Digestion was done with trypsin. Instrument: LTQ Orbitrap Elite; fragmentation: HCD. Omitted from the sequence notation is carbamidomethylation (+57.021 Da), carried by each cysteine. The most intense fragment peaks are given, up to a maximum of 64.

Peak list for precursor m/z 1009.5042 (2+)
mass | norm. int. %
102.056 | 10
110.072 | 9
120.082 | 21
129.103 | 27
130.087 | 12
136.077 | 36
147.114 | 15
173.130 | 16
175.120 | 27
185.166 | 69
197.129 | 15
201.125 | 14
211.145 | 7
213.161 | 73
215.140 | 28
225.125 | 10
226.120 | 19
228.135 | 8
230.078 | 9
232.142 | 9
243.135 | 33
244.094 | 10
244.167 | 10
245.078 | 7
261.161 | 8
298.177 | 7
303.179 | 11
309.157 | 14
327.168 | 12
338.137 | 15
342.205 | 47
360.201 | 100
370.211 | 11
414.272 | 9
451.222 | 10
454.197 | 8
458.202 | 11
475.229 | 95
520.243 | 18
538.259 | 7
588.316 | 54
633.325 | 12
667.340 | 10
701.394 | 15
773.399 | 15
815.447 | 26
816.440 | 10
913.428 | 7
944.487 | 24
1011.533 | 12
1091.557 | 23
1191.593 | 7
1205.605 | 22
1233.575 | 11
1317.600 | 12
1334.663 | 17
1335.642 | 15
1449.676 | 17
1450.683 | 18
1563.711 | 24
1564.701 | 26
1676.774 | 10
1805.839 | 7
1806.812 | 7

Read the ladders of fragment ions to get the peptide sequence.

Precursor m/z = 1009.5042, charge = 2+, neutral mass = 2016.994 Da.

y series, reading in from the C-terminus, initial value water plus a proton (19.018):
y1 175.120: +156.102 = R
y2 303.179: +128.059 = Q
y3 360.201: +57.022 = G
y4 475.229: +115.028 = a mass that would fit D
y5 588.316: +113.087 = L/I
y6 701.394: +113.078 = L/I
y7 815.447: +114.053 = N
y8 944.487: +129.040 = E
y9 1091.557: +147.070 = F
y10 1205.605: +114.048 = N
y12 1449.676: +244.071 = a gap consistent with D + E, or M(+15.99) + P
y13 1563.711: +114.035 = N
y15 1805.839: +242.128 = a gap consistent with E + L/I, or K + N
From the last y ion to the intact peptide (MH+): 212.16 = a gap consistent with L/I + V

b series | from N-terminus | start H+ (1.007):
b2 213.161: +212.154 = a gap consistent with L/I + V
b3 342.205: +129.044 = E
b? 1317.600: +975.395 = an unresolved gap

Across the two ladders, b 342.205 to the complement of y 1563.711: 113.09 = L/I

These singly charged ions give only part of the sequence: (212.154 Da)ELN(244.071 Da)NFENLL(115.028 Da)GQR. Each L may be isoleucine.

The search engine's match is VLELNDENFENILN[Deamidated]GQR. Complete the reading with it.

212.154: VL, 212.152 by calculation
244.071: DE, 244.070 by calculation
115.028: N[Deamidated], 115.027 by calculation
Calculated mass 2016.975 Da; observed 2016.994 Da.

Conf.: high
Identified fragments: 175.120 -> y1 +R | 303.179 -> y2 +Q | 360.201 -> y3 +G | 475.229 -> y4 +N[Deamidated] | 588.316 -> y5 +L | 701.394 -> y6 +I | 815.447 -> y7 +N | 944.487 -> y8 +E | 1091.557 -> y9 +F | 1205.605 -> y10 +N | 1449.676 -> y12 +DE | 1563.711 -> y13 +N | 1805.839 -> y15 +EL | 213.161 -> b2 +VL | 342.205 -> b3 +E | 1317.600 -> b11 | 458.202 -> y4-17 | 667.340 -> b6-17 | 185.166 -> a2 | 215.140 -> internal-LE-28 | 225.125 -> internal-LE-18 | 228.135 -> internal-LN | 230.078 -> internal-ND | 243.135 -> internal-LE | 244.094 -> internal-EN | 245.078 -> internal-DE | 102.056 -> immonium E | 120.082 -> immonium F | 1450.683 -> y12+i